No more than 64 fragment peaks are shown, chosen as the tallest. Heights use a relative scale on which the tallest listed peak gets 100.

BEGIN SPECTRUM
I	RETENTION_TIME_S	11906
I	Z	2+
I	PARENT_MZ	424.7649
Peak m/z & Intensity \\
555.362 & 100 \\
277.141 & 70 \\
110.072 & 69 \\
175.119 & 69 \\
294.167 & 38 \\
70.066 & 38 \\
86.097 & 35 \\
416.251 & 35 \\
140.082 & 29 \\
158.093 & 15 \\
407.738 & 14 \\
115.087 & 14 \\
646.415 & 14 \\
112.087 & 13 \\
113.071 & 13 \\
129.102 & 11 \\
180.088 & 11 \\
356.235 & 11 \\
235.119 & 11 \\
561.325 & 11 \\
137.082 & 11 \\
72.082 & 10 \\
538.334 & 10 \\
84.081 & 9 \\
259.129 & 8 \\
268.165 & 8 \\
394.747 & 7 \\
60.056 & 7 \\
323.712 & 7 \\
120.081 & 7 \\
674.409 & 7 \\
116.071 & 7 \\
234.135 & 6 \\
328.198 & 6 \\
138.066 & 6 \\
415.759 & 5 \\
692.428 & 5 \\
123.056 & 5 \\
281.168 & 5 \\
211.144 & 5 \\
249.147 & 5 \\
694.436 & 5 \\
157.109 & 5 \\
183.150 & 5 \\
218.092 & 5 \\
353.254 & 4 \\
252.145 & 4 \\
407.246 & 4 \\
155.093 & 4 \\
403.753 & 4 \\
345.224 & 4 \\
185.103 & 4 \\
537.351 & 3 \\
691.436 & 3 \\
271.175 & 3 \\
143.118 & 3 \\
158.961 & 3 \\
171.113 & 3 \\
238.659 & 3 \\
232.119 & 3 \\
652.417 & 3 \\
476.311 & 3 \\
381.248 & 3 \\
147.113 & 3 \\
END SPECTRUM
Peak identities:
y1: 175.119
y3: 345.224
y5: 555.362
y6++: 356.235
b2: 294.167
b5: 561.325
b5++: 281.168
b6: 674.409
y1-H2O: 157.109
y1-NH3: 158.093
y2-NH3: 271.175
y3-NH3: 328.198
y5-NH3: 538.334
y6-NH3: 694.436
b2-NH3: 277.141
a6: 646.415
p-H2O++: 415.759
p-NH3++: 416.251
LG-CO internal: 143.118
LG internal: 171.113
PL-CO internal: 183.150
PL internal: 211.144
PLG internal: 268.165
PLGL internal: 381.248
imm. P: 70.066
imm. L/I: 86.097
imm. H: 110.072
imm. R-NH3: 112.087
Best match: HRPLGLR, probability 99%
Modifications: none
Calculated monoisotopic mass: 847.5141 Da
Error: +1.4 ppm
Matched intensity: 70%
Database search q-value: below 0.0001
Protein match: Amino acid transporter (SLC1A2, Q9BDJ1)
Protein positions: 30-36
Protein's organism: Felis catus
Residues whose order the peaks leave open: P3-L4

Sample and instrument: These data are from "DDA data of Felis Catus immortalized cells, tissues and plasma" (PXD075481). The origin of the sample is Felis catus. Conditions of this sample: material: brain tissue; health: healthy. Enzyme used for proteolysis: trypsin. These are HCD spectra acquired on Q Exactive HF.